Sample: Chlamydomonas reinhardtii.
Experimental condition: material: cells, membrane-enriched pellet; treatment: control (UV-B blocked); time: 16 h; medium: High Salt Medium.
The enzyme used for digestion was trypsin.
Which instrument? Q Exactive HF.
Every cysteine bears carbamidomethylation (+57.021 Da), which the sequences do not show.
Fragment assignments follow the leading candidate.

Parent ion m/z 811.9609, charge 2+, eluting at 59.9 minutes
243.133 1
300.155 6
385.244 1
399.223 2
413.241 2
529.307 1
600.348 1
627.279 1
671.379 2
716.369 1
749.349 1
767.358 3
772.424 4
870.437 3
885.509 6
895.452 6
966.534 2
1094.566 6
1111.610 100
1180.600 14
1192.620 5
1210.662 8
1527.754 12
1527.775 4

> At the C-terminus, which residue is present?
R (arginine).

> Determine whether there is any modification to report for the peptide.
Negative.

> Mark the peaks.
529.307 is y5, 600.348 is y6 +A, 671.379 is y7 +A, 772.424 is y8 +T, 885.509 is y9 +L, 1111.610 is y11 +PE, 1210.662 is y12 +V, 300.155 is b3 +LDA, 413.241 is b4 +L, 1094.566 is y11-NH3, 385.244 is a4, 243.133 is internal-EL, 399.223 is internal-DALV

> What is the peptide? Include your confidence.
LDALVPELTAAPAVSR
Reliability: secure, 99%

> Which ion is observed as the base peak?
It is y11 at m/z 1111.610: the last 11 residues (PELTAAPAVSR), charge 1+.

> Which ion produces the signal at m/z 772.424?
The ion observed at m/z 772.424 is y8. It represents the last 8 residues (TAAPAVSR), charge 1+.